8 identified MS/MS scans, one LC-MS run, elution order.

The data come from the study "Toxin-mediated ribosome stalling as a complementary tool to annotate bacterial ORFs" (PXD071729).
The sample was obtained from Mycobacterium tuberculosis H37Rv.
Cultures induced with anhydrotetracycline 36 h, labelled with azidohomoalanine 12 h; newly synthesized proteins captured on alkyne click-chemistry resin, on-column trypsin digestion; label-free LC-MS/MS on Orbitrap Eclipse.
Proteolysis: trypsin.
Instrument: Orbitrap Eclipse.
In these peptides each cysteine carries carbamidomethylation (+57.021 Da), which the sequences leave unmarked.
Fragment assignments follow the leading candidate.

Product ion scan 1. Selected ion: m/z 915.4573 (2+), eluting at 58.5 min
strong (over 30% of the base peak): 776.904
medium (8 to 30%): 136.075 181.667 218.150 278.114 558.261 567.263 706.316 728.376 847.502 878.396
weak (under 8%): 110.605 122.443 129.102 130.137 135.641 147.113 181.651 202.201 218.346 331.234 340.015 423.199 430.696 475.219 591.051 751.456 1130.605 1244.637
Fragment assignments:
129.10: y1-H2O
136.08: imm(Y)
147.11: y1
218.15: y2
278.11: b2
331.23: y3
423.20: NPPN internal
728.38: y16++
776.90: y17++
1130.61: y12
1244.64: y14
Top hit: YNPPNGGPADTAATTAIAK [0.90]
Molecular formula: C79H124N22O28 | Cleavages seen: 7 of 18

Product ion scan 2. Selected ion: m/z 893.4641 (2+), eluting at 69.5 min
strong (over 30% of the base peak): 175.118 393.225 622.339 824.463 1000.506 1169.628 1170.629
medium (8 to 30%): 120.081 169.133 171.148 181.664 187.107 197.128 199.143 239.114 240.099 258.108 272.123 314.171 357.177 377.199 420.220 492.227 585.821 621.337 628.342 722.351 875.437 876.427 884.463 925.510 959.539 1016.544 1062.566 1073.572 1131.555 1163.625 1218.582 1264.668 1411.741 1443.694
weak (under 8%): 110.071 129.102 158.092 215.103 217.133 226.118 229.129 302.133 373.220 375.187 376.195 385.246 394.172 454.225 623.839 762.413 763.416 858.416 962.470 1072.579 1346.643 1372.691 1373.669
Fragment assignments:
110.07: imm(H)
120.08: imm(F)
158.09: y1-NH3
175.12: y1
226.12: PAG internal
258.11: b3-H2O
357.18: b4-H2O
375.19: b4
623.84: y12-H2O++
628.34: y6
824.46: y8
884.46: precursor-H2O++
925.51: y9
962.47: b9
1062.57: y10
1163.63: y11
1264.67: y12
1411.74: y13
Top hit: SSTVFTTHTPVPAGIDR [0.99]
Molecular formula: C78H124N22O26 | Cleavages seen: 8 of 16
Likely also present: VPFPQSMPTQETAPTR, 2+, precursor 893.94. Ions: b2 197.13, y3 373.22, y9 1000.51, y10 1131.56, y11 1218.58, y12 1346.64, y13 1443.69

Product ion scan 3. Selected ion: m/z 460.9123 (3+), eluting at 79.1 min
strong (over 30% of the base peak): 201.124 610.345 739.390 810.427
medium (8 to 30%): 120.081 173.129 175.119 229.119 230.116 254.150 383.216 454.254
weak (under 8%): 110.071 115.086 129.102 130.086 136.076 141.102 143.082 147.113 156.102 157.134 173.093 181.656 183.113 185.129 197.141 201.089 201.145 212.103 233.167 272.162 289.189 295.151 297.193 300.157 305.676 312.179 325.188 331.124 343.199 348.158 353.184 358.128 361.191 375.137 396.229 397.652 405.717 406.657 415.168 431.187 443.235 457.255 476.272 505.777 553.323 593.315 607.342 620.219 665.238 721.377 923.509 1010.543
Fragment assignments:
110.07: imm(H)
115.09: AA-CO internal
143.08: AA internal
157.13: LA-CO internal
173.09: AE-CO internal
175.12: y1
185.13: LA internal
201.09: AE internal
201.12: a2
212.10: AAS-H2O internal
229.12: b2
230.12: AAS internal
272.16: a3
295.15: y2-NH3
300.16: b3
305.68: y6++
312.18: y2
343.20: LAAS internal
353.18: b4-H2O
361.19: y7-H2O++
383.22: y3
405.72: y8++
454.25: y4
505.78: y10++
553.32: y5
593.32: y6-NH3
610.35: y6
721.38: y7-H2O
739.39: y7
810.43: y8
923.51: y9
1010.54: y10
Top hit: DLAASLAEGVAAHR [0.99]
Molecular formula: C58H97N19O20 | Cleavages seen: 12 of 13

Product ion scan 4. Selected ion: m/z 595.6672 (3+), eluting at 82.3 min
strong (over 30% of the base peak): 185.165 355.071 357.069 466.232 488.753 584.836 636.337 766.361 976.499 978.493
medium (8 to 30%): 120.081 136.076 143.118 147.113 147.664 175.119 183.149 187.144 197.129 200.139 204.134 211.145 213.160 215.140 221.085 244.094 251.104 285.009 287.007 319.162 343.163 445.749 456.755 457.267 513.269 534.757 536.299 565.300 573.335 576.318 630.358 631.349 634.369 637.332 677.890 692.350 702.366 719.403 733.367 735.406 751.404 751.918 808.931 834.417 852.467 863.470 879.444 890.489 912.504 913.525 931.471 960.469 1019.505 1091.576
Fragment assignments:
120.08: imm(F)
143.12: a2
175.12: y1
576.32: y11-NH3++
584.84: y11++
634.37: y12++
677.89: y13++
719.40: y14-CH4SO++
751.40: y14++
Top hit: AVIM(+15.99)SVPPSAAFRPLGR [0.90]
Molecular formula: C80H133N23O21S | Cleavages seen: 5 of 16
Likely also present: VLDGAVAVFDGK, 2+, precursor 595.82. Ions: y1 147.11, y2 204.13, b2 213.16, y3 319.16, y4 466.23, y5 565.30, y6 636.34, y7 735.41, y9 863.47, y10 978.49, y11 1091.58

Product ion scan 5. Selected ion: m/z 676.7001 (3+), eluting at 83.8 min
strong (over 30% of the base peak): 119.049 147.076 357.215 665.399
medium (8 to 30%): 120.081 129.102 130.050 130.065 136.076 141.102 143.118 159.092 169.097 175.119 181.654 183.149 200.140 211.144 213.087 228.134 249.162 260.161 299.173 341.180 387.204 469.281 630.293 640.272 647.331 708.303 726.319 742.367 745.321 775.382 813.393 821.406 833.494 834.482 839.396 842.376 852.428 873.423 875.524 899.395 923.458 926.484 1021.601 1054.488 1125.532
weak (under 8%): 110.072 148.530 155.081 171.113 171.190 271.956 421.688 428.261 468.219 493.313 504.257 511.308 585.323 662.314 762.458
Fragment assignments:
130.05: y1-NH3
136.08: imm(Y)
147.08: y1
249.16: a2
260.16: y2
357.22: y3
493.31: PAPVK internal
511.31: y10++
662.31: b7-CH4SO
708.30: b7-H2O
726.32: b7
839.40: b8
1021.60: y10
Top hit: YLM(+15.99)GSSALPAPVKPTAAPLQ [0.90]
Molecular formula: C92H150N22O27S | Cleavages seen: 6 of 19

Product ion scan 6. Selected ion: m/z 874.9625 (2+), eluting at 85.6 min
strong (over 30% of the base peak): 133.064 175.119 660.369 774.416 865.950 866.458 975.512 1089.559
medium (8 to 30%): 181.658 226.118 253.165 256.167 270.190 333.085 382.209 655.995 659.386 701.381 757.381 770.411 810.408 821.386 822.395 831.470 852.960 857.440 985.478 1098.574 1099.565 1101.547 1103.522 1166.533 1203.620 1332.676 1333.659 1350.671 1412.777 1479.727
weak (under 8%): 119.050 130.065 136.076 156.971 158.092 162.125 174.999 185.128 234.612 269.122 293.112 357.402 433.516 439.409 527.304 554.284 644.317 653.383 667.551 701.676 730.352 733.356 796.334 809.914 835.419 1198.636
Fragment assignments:
158.09: y1-NH3
175.12: y1
253.17: b2-NH3
270.19: b2
382.21: b3-NH3
659.39: b5
660.37: y6
757.38: b6-NH3
774.42: b6
809.91: y14-NH3++
857.44: b7-H2O
865.95: precursor-H2O++
866.46: precursor-NH3++
975.51: y9
1089.56: b9
1203.62: y11
1332.68: b12
1333.66: y12-NH3
1350.67: y12
1479.73: y13
Top hit: LREFLDTVDGSVIER [0.99]
Molecular formula: C76H125N21O26 | Cleavages seen: 8 of 14

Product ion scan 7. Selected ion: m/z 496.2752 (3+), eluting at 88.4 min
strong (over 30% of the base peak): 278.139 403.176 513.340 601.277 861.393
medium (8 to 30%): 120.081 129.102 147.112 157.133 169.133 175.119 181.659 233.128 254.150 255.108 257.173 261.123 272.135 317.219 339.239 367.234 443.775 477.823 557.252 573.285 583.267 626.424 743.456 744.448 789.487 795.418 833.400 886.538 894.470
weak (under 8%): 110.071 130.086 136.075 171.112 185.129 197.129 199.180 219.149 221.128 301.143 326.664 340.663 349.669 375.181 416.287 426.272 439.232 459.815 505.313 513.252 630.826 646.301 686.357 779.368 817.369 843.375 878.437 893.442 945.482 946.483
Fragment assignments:
129.10: y1-H2O
130.09: y1-NH3
136.08: imm(Y)
147.11: y1
169.13: PV-CO internal
171.11: GL internal
197.13: PV internal
233.13: PY-CO internal
254.15: PVG internal
255.11: b2-NH3
257.17: y5++
261.12: PY internal
272.14: b2
301.14: b5++
317.22: y3
340.66: b6-H2O++
349.67: b6++
367.23: LPVG internal
375.18: a3
403.18: b3
416.29: y4
443.78: y8++
513.34: y5
573.29: a5
583.27: b5-H2O
601.28: b5
626.42: y6
789.49: y7
833.40: a7
843.38: b7-H2O
861.39: b7
886.54: y8
Top hit: DRMPTPYLPVGLK [0.99]
Molecular formula: C68H111N17O18S | Cleavages seen: 9 of 12

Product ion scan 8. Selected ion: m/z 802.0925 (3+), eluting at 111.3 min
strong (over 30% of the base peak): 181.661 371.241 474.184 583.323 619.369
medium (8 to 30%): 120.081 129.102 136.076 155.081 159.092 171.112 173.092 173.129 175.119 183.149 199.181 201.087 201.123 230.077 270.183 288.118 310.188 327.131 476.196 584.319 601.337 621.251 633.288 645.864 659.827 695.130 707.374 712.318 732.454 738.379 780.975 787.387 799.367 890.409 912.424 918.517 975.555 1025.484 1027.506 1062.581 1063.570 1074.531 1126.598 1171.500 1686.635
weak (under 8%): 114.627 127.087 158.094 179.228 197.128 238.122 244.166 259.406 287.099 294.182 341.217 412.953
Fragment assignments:
158.09: y1-NH3
159.09: imm(W)
175.12: y1
230.08: b2
287.10: b3
310.19: y5++
619.37: y5
732.45: y6
975.56: y8
1062.58: y9
Top hit: DNGQTTLLVTDLASGWIPPHIR [0.90]
Molecular formula: C107H170N30O33 | Cleavages seen: 7 of 21
Likely also present: VLGAWPITAAFPGGDE, 2+, precursor 800.91. Ions: b3 270.18, b4 341.22, y5 474.18, y6 621.25